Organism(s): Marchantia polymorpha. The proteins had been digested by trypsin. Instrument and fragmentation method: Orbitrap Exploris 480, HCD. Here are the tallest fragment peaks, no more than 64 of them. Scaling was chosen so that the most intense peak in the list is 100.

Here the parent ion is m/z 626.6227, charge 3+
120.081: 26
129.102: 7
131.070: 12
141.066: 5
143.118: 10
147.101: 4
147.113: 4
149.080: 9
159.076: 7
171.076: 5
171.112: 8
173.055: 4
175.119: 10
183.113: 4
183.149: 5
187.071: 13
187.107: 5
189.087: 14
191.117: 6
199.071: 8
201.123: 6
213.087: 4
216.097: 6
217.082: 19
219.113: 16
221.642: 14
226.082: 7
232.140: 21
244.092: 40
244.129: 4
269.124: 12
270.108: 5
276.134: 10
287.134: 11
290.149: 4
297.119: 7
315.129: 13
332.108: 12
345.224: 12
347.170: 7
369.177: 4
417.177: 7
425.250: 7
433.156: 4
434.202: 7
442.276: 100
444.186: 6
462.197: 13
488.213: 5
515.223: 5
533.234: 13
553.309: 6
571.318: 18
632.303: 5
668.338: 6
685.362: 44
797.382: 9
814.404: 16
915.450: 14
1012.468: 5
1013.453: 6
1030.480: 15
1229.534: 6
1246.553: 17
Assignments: 120.081 [Imm-F]; 143.118 [int. AV-CO]; 159.076 [a2]; 171.112 [int. AV]; 173.055 [int. DG]; 175.119 [y1]; 187.071 [b2]; 187.107 [int. VS]; 189.087 [int. SE-CO]; 191.117 [int. AF-CO]; 199.071 [int. SE-H2O]; 216.097 [a3]; 217.082 [int. SE]; 219.113 [int. AF]; 221.642 [y4++]; 226.082 [b3-H2O]; 232.140 [y2]; 244.092 [b3]; 276.134 [int. GAF]; 287.134 [a4]; 290.149 [int. AFA]; 297.119 [b4-H2O]; 315.129 [b4]; 332.108 [int. SED]; 345.224 [y3]; 347.170 [int. GAFA]; 425.250 [y4-NH3]; 433.156 [int. SEDT]; 434.202 [a5]; 442.276 [y4]; 444.186 [b5-H2O]; 462.197 [b5]; 515.223 [b6-H2O]; 533.234 [b6]; 553.309 [y5-H2O]; 571.318 [y5]; 632.303 [b7]; 668.338 [y6-NH3]; 685.362 [y6]; 797.382 [y7-NH3]; 814.404 [y7]; 915.450 [y8]; 1012.468 [y9-H2O]; 1013.453 [y9-NH3]; 1030.480 [y9]; 1229.534 [y11-NH3]; 1246.553 [y11]
ID: ADGAFAVSEDTENEPLGR
Reliability: 99%
Mods: none; Calculated monoisotopic mass: 1876.8439 Da; Organism: Marchantia polymorpha; Stretches of unproven order: A1-D2, S8-E9